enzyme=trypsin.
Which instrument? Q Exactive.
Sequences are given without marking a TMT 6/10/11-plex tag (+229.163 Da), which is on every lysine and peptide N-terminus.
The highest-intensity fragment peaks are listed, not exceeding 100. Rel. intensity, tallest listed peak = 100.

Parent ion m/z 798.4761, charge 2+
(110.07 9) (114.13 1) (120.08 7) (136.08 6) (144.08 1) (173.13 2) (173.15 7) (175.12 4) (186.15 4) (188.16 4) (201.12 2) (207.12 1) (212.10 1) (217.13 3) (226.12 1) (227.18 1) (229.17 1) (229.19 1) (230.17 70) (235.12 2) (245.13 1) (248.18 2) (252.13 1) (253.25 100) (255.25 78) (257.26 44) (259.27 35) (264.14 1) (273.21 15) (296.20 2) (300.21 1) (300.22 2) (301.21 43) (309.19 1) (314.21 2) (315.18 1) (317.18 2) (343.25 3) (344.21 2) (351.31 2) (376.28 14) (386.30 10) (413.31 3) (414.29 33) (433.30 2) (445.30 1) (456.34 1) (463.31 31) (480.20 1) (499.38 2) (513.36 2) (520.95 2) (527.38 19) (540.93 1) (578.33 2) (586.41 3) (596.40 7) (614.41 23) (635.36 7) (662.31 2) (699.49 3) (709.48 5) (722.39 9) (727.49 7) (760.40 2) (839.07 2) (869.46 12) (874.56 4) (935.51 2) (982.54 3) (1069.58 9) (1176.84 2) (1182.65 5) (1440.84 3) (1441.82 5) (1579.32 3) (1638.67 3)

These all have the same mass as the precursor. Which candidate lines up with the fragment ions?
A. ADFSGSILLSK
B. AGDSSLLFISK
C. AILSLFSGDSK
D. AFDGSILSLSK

C fits best.

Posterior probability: 0.99
Peak annotations: 230.17 = whole tag; 301.21 = b(1); 414.29 = b(2); 463.31 = y(2); 614.41 = b(4); 527.38 = b(3); 273.21 = a(1); 376.28 = y(1); 869.46 = y(6); 386.30 = a(2); 1069.58 = y(8); 722.39 = y(5); 120.08 = imm F; 596.40 = b(4)-H2O; 727.49 = b(5); 635.36 = y(4); 709.48 = b(5)-H2O; 1182.65 = y(9); 874.56 = b(6); 699.49 = a(5); 586.41 = a(4); 982.54 = y(7); 499.38 = a(3); 578.33 = y(3); 296.20 = int ILS-H2O; 314.21 = int ILS; 445.30 = y(2)-H2O